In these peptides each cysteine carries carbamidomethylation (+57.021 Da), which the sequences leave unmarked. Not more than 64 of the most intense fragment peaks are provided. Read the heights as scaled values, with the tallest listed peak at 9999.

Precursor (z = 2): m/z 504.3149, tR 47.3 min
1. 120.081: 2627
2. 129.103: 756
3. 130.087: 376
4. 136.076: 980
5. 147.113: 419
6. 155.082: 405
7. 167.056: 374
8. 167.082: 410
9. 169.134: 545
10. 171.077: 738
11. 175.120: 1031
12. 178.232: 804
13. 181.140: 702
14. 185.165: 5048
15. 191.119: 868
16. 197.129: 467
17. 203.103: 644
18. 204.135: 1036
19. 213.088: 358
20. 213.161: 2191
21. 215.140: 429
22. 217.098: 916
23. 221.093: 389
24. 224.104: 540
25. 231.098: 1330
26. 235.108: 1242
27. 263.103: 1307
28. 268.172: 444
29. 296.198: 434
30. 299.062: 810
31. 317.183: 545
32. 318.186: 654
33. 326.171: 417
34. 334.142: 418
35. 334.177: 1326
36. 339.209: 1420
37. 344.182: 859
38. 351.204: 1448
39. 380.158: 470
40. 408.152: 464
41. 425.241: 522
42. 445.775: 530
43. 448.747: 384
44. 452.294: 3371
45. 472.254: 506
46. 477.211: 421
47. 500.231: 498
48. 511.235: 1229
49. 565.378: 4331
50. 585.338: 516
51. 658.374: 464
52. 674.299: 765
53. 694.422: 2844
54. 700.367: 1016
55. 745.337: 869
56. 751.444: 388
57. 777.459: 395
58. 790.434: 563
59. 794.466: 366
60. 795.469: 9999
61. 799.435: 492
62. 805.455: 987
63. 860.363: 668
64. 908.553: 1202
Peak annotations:
y1 181.140
y2 268.172
y3 339.209
y4 452.294
y5 565.378
y6 694.422
y7 795.469
y8 908.553
b2 213.161
y7-H2O 777.459
y8-H2O^2 445.775
b3-H2O 296.198
b4-H2O 425.241
a2 185.165
internal LT-H2O 197.129
internal TE-CO 203.103
internal TE-H2O 213.088
internal LT 215.140
internal TE 231.098
internal LTE-H2O 326.171
internal LTE 344.182
ID: VLTEIIASR[Label:13C(6)]
ID confidence: 99%
Lower-ranked matches: none in contention
Chemical formula: C38[13C]6H80N12O14
Calculated monoisotopic mass: 1006.6118 Da
Intensity explained: 54%
Cleavages seen: 8 of 8
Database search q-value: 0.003
Species: Homo sapiens
Order not fixed by the main ion series: none

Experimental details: Origin (species): Homo sapiens. The protease used was trypsin. Instrument: Orbitrap Fusion Lumos, HCD.